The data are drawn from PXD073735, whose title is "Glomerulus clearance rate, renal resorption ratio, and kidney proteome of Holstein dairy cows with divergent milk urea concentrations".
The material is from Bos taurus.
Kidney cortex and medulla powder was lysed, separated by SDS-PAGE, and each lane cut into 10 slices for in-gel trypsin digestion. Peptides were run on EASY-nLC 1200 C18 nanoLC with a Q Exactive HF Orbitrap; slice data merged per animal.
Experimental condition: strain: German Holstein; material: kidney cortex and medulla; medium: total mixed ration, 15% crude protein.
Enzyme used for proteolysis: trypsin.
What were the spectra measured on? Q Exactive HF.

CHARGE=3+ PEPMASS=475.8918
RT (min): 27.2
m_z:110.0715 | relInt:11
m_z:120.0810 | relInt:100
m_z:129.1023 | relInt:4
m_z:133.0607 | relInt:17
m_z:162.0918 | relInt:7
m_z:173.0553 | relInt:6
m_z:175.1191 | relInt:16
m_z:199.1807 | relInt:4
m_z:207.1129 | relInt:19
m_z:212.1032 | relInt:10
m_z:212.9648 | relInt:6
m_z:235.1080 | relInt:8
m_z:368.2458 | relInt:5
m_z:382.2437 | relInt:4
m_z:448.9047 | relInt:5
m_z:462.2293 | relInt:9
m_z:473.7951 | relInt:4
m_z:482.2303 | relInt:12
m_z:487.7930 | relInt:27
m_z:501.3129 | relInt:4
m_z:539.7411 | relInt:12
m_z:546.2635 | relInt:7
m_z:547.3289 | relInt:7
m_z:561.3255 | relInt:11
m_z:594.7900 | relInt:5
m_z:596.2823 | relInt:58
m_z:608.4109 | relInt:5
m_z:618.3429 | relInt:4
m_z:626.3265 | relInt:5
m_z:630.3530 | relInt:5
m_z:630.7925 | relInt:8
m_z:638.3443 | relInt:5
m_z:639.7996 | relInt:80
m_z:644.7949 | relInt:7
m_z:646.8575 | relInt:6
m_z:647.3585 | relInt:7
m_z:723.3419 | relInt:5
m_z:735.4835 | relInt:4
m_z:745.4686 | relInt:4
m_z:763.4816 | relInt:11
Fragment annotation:
- y1 +R, 175.1191
- y4 +GTE, 462.2293
- y8(2+), 482.2303
- y9(2+) +D, 539.7411
- y10(2+) +L, 596.2823
- y11(2+) +S, 639.7996
- b2 +FS, 235.1080
- y11-18(2+), 630.7925
- a2, 207.1129
- immonium F, 120.0810
ID: FSLDRESEGTER [0.99]
Error: +0.3 ppm; Cleavages seen: 6 of 11; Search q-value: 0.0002; Taxon: Bos taurus; Precursor neutral mass: 1424.654 Da; Order taken from the database: R5-E8, G9-E11